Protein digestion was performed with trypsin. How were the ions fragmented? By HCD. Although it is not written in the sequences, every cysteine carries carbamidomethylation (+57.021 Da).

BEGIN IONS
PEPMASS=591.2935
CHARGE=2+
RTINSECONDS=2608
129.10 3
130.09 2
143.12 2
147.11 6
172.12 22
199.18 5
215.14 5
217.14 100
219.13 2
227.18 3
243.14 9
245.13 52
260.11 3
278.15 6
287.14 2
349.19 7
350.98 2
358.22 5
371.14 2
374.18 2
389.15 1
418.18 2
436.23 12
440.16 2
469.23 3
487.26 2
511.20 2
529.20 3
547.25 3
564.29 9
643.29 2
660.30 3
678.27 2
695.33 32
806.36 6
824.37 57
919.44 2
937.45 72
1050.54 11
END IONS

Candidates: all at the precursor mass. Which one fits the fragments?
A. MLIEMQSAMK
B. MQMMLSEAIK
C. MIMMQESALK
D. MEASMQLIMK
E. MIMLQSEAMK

Answer: A

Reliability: 99%
Matched peaks: 147.11 [y1], 278.15 [y2], 349.19 [y3], 436.23 [y4], 564.29 [y5], 695.33 [y6], 824.37 [y7], 937.45 [y8], 469.23 [y8++], 1050.54 [y9], 245.13 [b2], 358.22 [b3], 487.26 [b4], 129.10 [y1-H2O], 130.09 [y1-NH3], 547.25 [y5-NH3], 806.36 [y7-H2O], 919.44 [y8-H2O], 217.14 [a2], 199.18 [int(LI-CO)], 215.14 [int(IE-CO)], 227.18 [int(LI)], 243.14 [int(IE)], 260.11 [int(MQ)], 287.14 [int(QSA)], 371.14 [int(EMQ-H2O)], 374.18 [int(IEM)], 389.15 [int(EMQ)], 418.18 [int(MQSA)]